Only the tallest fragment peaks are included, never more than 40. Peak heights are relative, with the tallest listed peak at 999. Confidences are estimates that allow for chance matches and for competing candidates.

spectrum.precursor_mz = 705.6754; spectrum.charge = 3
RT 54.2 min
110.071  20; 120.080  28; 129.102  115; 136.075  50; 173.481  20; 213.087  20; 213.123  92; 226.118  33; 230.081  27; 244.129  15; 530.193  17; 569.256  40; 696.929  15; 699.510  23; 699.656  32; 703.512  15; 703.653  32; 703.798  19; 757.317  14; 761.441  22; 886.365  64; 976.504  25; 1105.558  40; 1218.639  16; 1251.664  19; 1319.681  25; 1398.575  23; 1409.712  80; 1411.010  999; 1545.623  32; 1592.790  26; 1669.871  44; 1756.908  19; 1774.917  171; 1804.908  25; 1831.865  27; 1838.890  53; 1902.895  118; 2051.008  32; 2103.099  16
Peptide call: YM[Oxidation]DTSHLFNTQHARLAPP
Match confidence: strong, 90%
Next best: none in contention
PTMs: oxidation on M2 | Elemental formula: C93H139N27O28S | Calculated mass: 2114.0004 Da | Bonds covered: 5 of 17 | Observed mass: 2114.004 Da
Matched peaks: 110.071 is H immonium, 120.080 is F immonium, 136.075 is Y immonium, 213.123 is y_2, 761.441 is y_7, 1251.664 is y_11, 1804.908 is y_16, 1831.865 is b_15, 1838.890 is b_16-CH4SO, 1902.895 is b_16

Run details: Derived from Homo sapiens. Sample details: run type: fraction series; strain: SK-N-MC expressing HLA-A*02:01; material: cells; health: Ewing sarcoma; treatment: untreated; extract: HLA class I peptides (bb7.2 immunoprecipitation); fraction: 2. These peptides were analyzed without prior protease digestion. Instrument of acquisition: Orbitrap Fusion.